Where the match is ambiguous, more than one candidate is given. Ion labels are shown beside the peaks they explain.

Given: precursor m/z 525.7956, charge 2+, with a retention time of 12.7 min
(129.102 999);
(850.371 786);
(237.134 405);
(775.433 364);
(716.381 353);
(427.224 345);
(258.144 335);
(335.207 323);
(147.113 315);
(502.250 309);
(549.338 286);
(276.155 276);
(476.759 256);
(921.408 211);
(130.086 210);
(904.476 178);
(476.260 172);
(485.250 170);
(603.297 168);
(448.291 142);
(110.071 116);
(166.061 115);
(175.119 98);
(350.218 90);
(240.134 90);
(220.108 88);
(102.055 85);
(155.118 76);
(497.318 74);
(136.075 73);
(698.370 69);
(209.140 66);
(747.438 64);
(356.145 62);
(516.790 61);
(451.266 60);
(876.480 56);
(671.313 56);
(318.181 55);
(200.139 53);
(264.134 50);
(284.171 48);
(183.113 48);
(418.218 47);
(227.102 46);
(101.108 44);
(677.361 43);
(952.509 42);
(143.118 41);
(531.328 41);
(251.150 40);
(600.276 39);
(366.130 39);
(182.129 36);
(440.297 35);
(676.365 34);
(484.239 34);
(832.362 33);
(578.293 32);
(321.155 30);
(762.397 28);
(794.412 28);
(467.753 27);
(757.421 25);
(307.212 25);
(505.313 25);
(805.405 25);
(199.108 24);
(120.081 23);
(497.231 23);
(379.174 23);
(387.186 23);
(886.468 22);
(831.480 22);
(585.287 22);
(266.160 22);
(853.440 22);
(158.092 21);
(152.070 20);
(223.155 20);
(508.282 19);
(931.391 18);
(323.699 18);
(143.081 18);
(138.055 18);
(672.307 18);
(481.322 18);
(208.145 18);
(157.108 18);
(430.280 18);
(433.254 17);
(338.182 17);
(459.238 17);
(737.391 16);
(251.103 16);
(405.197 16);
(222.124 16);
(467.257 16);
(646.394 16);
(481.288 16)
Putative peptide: unidentified

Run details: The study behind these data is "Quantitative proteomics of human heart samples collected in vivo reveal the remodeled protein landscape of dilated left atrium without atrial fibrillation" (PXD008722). Organism: Homo sapiens. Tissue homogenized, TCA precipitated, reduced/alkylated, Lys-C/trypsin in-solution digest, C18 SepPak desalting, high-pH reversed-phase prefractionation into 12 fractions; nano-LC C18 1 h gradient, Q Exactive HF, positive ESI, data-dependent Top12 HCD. Conditions of this sample: material: right atrium biopsy; clinical group: mitral valve regurgitation; fraction: 10. The protease here was trypsin. Spectra were acquired by HCD fragmentation.